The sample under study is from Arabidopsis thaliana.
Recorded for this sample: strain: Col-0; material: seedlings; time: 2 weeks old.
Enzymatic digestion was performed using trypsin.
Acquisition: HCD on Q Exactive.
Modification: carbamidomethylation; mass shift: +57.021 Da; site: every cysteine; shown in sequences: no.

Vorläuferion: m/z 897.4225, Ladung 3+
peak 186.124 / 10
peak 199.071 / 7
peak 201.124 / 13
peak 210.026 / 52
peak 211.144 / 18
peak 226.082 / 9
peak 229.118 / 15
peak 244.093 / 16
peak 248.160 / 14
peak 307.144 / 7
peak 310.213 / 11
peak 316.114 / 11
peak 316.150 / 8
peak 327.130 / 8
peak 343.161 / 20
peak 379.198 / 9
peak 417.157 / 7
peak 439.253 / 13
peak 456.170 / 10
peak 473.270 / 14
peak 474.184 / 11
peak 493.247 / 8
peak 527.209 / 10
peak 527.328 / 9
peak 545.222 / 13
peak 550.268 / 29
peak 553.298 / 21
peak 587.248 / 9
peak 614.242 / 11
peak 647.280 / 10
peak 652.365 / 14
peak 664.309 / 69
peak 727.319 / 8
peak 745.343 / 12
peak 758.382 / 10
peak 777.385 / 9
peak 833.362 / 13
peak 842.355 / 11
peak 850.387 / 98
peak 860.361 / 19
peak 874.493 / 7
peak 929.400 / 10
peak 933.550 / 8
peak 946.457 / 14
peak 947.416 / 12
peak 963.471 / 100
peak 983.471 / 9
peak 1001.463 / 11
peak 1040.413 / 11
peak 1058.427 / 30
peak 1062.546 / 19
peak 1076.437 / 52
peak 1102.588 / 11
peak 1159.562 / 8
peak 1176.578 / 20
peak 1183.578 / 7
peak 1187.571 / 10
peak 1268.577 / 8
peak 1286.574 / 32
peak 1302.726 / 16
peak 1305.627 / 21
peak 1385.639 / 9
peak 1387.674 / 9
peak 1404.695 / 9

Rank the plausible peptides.
AGTDEASLDSEPLVENVLWNGNMTK [secure]

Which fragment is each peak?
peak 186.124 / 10 ?
peak 199.071 / 7 ?
peak 201.124 / 13 internal-SL
peak 210.026 / 52 ?
peak 211.144 / 18 internal-PL
peak 226.082 / 9 internal-EN-H2O
peak 229.118 / 15 internal-LD
peak 244.093 / 16 internal-EN
peak 248.160 / 14 y2
peak 307.144 / 7 ?
peak 310.213 / 11 internal-PLV
peak 316.114 / 11 internal-DEA
peak 316.150 / 8 internal-SLD
peak 327.130 / 8 b4-H2O
peak 343.161 / 20 internal-VEN
peak 379.198 / 9 y3
peak 417.157 / 7 internal-NGNM
peak 439.253 / 13 internal-EPLV
peak 456.170 / 10 b5-H2O
peak 473.270 / 14 ?
peak 474.184 / 11 b5
peak 493.247 / 8 y4
peak 527.209 / 10 b6-H2O
peak 527.328 / 9 ?
peak 545.222 / 13 b6
peak 550.268 / 29 y5
peak 553.298 / 21 internal-PLVEN
peak 587.248 / 9 ?
peak 614.242 / 11 b7-H2O
peak 647.280 / 10 y6-NH3
peak 652.365 / 14 internal-PLVENV
peak 664.309 / 69 y6
peak 727.319 / 8 b8-H2O
peak 745.343 / 12 b8
peak 758.382 / 10 ?
peak 777.385 / 9 ?
peak 833.362 / 13 y7-NH3
peak 842.355 / 11 b9-H2O
peak 850.387 / 98 y7
peak 860.361 / 19 b9
peak 874.493 / 7 ?
peak 929.400 / 10 ?
peak 933.550 / 8 ?
peak 946.457 / 14 ?
peak 947.416 / 12 ?
peak 963.471 / 100 y8
peak 983.471 / 9 ?
peak 1001.463 / 11 ?
peak 1040.413 / 11 ?
peak 1058.427 / 30 b11-H2O
peak 1062.546 / 19 y9
peak 1076.437 / 52 b11
peak 1102.588 / 11 ?
peak 1159.562 / 8 y10-NH3
peak 1176.578 / 20 y10
peak 1183.578 / 7 ?
peak 1187.571 / 10 ?
peak 1268.577 / 8 b13-H2O
peak 1286.574 / 32 b13
peak 1302.726 / 16 ?
peak 1305.627 / 21 y11
peak 1385.639 / 9 b14
peak 1387.674 / 9 y12-NH3
peak 1404.695 / 9 y12

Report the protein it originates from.
Coilin (COIL, Q8RWK8), residues 344 to 368.